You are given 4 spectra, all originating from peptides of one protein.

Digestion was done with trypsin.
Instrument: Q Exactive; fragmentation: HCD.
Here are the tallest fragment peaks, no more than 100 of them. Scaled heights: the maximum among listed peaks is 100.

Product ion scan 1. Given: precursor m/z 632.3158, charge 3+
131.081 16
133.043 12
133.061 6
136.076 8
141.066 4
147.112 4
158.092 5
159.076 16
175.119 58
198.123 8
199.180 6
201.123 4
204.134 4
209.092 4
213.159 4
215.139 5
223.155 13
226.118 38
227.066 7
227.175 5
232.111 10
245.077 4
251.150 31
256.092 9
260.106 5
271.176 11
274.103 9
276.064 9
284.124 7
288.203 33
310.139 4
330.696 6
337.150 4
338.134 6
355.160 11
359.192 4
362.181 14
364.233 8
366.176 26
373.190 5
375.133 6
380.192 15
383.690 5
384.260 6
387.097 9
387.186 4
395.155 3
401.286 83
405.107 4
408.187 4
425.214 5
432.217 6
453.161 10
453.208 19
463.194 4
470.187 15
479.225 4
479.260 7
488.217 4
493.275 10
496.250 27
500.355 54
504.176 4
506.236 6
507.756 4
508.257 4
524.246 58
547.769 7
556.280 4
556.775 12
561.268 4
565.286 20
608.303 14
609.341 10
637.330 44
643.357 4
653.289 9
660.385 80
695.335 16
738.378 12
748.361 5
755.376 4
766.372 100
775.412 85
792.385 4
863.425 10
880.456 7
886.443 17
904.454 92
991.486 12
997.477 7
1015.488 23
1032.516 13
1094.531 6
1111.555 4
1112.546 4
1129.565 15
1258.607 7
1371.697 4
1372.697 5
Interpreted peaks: 175.12 y1; 288.20 y2; 401.29 y3; 500.36 y4; 660.39 y5; 330.70 y5²⁺; 775.41 y6; 904.45 y7; 1032.52 y8; 1129.57 y9; 565.29 y9²⁺; 1258.61 y10; 1371.70 y11; 159.08 b2; 274.10 b3; 387.19 b4; 524.25 b5; 637.33 b6; 766.37 b7; 383.69 b7²⁺; 863.43 b8; 432.22 b8²⁺; 991.49 b9; 496.25 b9²⁺; 158.09 y1-NH3; 271.18 y2-NH3; 384.26 y3-NH3; 643.36 y5-NH3; 886.44 y7-H2O; 1015.49 y8-NH3; 507.76 y8-H2O²⁺; 1111.56 y9-H2O; 1112.55 y9-NH3; 556.28 y9-H2O²⁺; 556.78 y9-NH3²⁺; 141.07 b2-H2O; 256.09 b3-H2O; 506.24 b5-H2O; 748.36 b7-H2O; 131.08 a2; 359.19 a4; 738.38 a7; 198.12 PQ-CO internal; 199.18 LI-CO internal; 213.16 VL internal; 223.16 IH-CO internal; 226.12 PQ internal; 227.07 ED-H2O internal; 227.18 LI internal; 232.11 C(cam)V-CO internal; 245.08 ED internal; 251.15 IH internal; 260.11 C(cam)V internal; 276.06 DC(cam) internal; 337.15 EPQ-H2O internal; 355.16 EPQ internal; 362.18 HIE-H2O internal; 364.23 IHI internal; 366.18 DIH internal; 373.19 C(cam)VL internal; 375.13 DC(cam)V internal; 380.19 HIE internal; 387.10 EDC(cam)-H2O internal; 405.11 EDC(cam) internal; 453.21 SDIH internal; 470.19 PQED internal; 479.26 DIHI internal; 488.22 DC(cam)VL internal; 493.28 IHIE internal; 504.18 EDC(cam)V internal; 133.04 Imm-C(cam); 508.26 y8-H2O²⁺ M+1; 1372.70 y11 M+1
Interpretation: ASDIHIEPQEDC(cam)VLIR, 0.99

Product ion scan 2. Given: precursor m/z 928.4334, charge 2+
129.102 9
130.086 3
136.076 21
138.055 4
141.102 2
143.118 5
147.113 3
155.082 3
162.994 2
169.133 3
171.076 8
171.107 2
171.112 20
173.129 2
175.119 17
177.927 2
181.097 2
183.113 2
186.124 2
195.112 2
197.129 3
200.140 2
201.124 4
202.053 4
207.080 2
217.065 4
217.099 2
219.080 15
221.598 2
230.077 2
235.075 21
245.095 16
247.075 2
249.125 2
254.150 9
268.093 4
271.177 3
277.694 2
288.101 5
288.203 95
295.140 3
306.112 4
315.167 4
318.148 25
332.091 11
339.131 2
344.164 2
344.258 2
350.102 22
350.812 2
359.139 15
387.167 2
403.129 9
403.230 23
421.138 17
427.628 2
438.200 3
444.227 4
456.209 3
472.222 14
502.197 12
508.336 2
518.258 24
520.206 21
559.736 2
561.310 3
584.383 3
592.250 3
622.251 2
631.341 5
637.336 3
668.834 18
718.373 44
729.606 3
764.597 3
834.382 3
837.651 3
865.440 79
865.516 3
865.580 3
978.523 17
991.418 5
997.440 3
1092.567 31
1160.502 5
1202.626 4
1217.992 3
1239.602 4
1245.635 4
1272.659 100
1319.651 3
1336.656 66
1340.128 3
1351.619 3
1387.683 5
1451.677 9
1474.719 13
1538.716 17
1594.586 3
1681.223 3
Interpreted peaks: 175.12 y1; 288.20 y2; 403.23 y3; 518.26 y4; 631.34 y5; 718.37 y6; 865.44 y7; 978.52 y8; 1092.57 y9; 1239.60 y10; 1336.66 y11; 668.83 y11²⁺; 1451.68 y12; 1538.72 y13; 171.11 b2; 318.15 b3; 520.21 b5; 991.42 b9; 271.18 y2-NH3; 1272.66 y11-CH4SO; 1387.68 y12-CH4SO; 1474.72 y13-CH4SO; 254.15 b3-CH4SO; 387.17 b4-H2O; 456.21 b5-CH4SO; 502.20 b5-H2O; 143.12 a2; 173.13 SI-CO internal; 183.11 SI-H2O internal; 201.12 SI internal; 207.08 M(ox)S-CO internal; 217.07 M(ox)S-H2O internal; 217.10 PM(ox)-CO internal; 219.08 AM(ox) internal; 235.08 M(ox)S internal; 245.10 PM(ox) internal; 288.10 AM(ox)S-H2O internal; 306.11 AM(ox)S internal; 332.09 M(ox)SD-H2O internal; 350.10 M(ox)SD internal; 359.14 PM(ox)N internal; 421.14 AM(ox)SD internal; 472.22 PM(ox)NI internal
Interpretation: VAM(ox)SDPM(ox)NIFSIDDLR, 0.99

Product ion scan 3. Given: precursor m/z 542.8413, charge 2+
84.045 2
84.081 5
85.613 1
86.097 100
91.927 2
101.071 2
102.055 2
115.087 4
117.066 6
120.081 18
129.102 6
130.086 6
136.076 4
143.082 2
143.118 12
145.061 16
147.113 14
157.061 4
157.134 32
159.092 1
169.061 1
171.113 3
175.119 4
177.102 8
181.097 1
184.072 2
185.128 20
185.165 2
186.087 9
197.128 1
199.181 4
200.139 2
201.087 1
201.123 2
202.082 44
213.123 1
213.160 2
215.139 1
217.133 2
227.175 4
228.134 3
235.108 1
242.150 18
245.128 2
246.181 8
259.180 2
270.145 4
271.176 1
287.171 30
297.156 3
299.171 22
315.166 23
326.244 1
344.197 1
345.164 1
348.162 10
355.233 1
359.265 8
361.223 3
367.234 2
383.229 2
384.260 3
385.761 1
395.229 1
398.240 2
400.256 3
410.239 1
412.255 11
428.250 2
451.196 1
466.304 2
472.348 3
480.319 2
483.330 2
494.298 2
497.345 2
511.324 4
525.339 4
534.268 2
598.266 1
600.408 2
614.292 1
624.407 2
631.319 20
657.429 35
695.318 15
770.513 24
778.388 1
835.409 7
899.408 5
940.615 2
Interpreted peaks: 147.11 y1; 246.18 y2; 359.27 y3; 472.35 y4; 600.41 y5; 657.43 y6; 770.51 y7; 385.76 y7²⁺; 940.62 y9; 145.06 b2; 202.08 b3; 315.17 b4; 428.25 b5; 129.10 y1-H2O; 130.09 y1-NH3; 184.07 b3-H2O; 297.16 b4-H2O; 410.24 b5-H2O; 117.07 a2; 287.17 a4; 400.26 a5; 143.12 GL-CO internal; 171.11 GL internal; 185.17 LV-CO internal; 186.09 GQ internal; 199.18 LI-CO internal; 213.16 LV internal; 227.18 LI internal; 228.13 GGL internal; 299.17 IGQ internal; 326.24 ILV internal; 355.23 QIL internal; 412.26 LIGQ internal; 84.05 Imm-Q-NH3; 84.08 Imm-K-NH3; 86.10 Imm-L/I; 101.07 Imm-Q
Interpretation: SGGLIGQILVK, 0.99
Looks chimeric with: ALGFPFM(ox)ER, charge 2, m/z 542.27; its peaks: 175.12 y1; 185.13 b2; 242.15 b3; 451.20 y3; 598.27 y4; 695.32 y5; 899.41 y7

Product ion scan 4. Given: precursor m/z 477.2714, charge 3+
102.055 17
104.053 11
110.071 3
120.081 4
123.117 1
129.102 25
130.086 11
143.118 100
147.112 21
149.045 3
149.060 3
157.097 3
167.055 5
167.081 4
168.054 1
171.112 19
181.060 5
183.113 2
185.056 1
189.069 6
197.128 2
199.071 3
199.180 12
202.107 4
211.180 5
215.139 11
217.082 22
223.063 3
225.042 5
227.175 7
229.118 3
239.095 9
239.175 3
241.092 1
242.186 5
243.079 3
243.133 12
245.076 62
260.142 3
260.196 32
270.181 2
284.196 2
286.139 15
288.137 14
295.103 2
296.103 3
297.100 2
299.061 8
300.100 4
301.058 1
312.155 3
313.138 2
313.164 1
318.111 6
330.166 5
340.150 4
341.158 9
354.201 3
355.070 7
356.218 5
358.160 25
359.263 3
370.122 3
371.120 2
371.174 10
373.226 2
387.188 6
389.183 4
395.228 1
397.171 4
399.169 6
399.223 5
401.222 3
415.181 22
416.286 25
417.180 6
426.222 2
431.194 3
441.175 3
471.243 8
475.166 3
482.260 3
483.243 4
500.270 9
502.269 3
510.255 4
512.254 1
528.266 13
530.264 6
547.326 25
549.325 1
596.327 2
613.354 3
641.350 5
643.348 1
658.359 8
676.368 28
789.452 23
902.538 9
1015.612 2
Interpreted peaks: 147.11 y1; 260.20 y2; 359.26 y3; 416.29 y4; 547.33 y5; 676.37 y6; 789.45 y7; 395.23 y7²⁺; 902.54 y8; 1015.61 y9; 171.11 b2; 286.14 b3; 415.18 b4; 528.27 b5; 641.35 b6; 129.10 y1-H2O; 130.09 y1-NH3; 242.19 y2-H2O; 658.36 y6-H2O; 397.17 b4-H2O; 510.26 b5-H2O; 143.12 a2; 387.19 a4; 500.27 a5; 613.35 a6; 157.10 GV internal; 189.07 MG internal; 199.18 IL-CO internal; 215.14 EI-CO internal; 217.08 DE-CO internal; 227.18 IL internal; 229.12 ID internal; 243.13 EI internal; 245.08 DE internal; 270.18 GVL internal; 288.14 MGV internal; 300.10 EMG-H2O internal; 318.11 EMG internal; 340.15 IDE-H2O internal; 356.22 EIL internal; 358.16 IDE internal; 401.22 MGVL internal; 417.18 EMGV internal; 431.19 LEMG internal; 471.24 IDEI internal; 102.06 Imm-E; 104.05 Imm-M
Interpretation: GIDEILLEMGVLK, 0.99

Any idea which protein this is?
Type II secretion system protein E (Cthe_1107, A3DEG0, Acetivibrio thermocellus).

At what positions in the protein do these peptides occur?
GIDEILLEMGVLK (8-20), SGGLIGQILVK (242-252), VAMSDPMNIFSIDDLR (311-326), ASDIHIEPQEDCVLIR (421-436).

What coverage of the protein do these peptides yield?
7% of the protein: 56 of 787 residues.